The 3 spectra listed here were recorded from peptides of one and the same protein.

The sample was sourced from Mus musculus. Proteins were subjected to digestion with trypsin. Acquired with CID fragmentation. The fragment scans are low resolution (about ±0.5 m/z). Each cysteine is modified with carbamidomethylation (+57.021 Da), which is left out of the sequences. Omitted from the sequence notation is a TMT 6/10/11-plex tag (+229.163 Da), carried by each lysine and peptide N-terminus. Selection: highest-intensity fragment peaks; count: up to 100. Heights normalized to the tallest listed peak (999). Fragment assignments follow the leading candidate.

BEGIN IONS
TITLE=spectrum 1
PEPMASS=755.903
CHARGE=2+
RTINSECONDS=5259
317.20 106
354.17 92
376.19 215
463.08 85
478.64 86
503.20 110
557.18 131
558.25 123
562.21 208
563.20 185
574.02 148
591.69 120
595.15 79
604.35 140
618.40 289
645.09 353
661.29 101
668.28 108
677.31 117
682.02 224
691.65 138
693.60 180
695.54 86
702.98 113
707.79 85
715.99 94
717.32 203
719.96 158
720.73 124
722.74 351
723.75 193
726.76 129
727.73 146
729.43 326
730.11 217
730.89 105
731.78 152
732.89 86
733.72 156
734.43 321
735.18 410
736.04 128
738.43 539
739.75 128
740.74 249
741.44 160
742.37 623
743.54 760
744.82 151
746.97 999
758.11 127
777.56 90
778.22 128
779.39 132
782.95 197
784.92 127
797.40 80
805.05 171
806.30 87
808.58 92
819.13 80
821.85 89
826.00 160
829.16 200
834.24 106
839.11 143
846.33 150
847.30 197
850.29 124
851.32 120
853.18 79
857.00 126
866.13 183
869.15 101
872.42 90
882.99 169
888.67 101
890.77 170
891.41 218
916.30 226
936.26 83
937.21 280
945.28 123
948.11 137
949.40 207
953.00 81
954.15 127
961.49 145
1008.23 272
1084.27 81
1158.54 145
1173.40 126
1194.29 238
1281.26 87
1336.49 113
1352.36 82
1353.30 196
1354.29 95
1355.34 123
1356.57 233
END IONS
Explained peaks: 574.02 b3+, 595.15 y4+, 645.09 b4+, 682.02 y5+, 746.97 p-H2O++, 758.11 b5+, 829.16 b6+, 866.13 y7+, 916.30 b7+, 937.21 y8+, 1008.23 y9+, 1173.40 b9+, 1194.29 y10+, 1336.49 b10+
Ranked matches:
1) SWAALASWAYR (prob. 99%)

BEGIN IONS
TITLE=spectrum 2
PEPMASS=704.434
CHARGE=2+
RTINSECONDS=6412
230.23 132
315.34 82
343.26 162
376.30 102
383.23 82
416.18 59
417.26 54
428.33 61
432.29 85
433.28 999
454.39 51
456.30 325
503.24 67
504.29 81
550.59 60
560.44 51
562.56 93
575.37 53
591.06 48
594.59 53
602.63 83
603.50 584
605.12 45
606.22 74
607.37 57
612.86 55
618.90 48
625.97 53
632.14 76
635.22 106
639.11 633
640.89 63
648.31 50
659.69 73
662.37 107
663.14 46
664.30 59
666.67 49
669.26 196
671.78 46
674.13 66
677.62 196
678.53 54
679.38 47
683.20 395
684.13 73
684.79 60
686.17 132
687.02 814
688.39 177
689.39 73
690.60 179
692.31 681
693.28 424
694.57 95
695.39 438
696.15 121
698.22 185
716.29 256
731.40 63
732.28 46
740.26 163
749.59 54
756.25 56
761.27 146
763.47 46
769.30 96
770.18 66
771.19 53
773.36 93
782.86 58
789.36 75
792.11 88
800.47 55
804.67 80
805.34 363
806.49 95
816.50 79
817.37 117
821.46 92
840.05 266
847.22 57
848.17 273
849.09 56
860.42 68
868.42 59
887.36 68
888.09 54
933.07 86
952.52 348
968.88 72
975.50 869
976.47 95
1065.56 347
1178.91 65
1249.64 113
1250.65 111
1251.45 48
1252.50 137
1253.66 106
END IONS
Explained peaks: 315.34 a1+, 343.26 b1+, 376.30 y1+, 416.18 y2-NH3+, 428.33 a2+, 433.28 y2+, 456.30 b2+, 575.37 a3+, 603.50 b3+, 635.22 y4+, 692.31 y5+, 695.39 p-H2O++, 773.36 b5+, 805.34 y6+, 806.49 y6+ iso1, 860.42 b6+, 952.52 y7+, 975.50 b7+, 976.47 b7+ iso1, 1065.56 y8+
Ranked matches:
1) LLFLGSDGK (prob. 99%)

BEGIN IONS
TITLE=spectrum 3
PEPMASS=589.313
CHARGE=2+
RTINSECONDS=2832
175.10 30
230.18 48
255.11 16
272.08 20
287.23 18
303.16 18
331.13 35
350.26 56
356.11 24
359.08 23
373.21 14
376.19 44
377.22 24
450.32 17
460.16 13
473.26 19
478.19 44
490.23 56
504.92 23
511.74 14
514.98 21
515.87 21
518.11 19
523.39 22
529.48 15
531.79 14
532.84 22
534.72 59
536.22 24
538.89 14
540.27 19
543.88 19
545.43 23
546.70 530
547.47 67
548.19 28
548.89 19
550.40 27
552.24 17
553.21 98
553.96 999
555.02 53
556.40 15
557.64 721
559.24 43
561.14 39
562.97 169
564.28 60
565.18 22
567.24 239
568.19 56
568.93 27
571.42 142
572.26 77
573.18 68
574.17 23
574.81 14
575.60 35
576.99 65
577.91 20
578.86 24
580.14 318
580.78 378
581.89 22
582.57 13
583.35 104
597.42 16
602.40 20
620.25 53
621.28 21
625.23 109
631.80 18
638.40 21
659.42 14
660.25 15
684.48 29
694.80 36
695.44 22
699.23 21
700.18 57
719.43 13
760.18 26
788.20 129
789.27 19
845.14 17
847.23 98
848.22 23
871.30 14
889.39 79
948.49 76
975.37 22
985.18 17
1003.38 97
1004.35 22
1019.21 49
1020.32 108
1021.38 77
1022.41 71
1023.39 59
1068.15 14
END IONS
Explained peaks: 175.10 y1+, 331.13 b1+, 478.19 b2+, 536.22 y4-NH3+, 553.21 y4+, 580.14 p-H2O++, 625.23 b3+, 700.18 y5+, 788.20 b4+, 789.27 b4+ iso1, 847.23 y6+, 848.22 y6+ iso1, 889.39 b5+, 975.37 a6+, 1003.38 b6+, 1004.35 b6+ iso1
Ranked matches:
1) TFFYTNR (prob. 99%)

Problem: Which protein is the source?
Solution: Serine/threonine-protein kinase SMG1 (Smg1, Q8BKX6).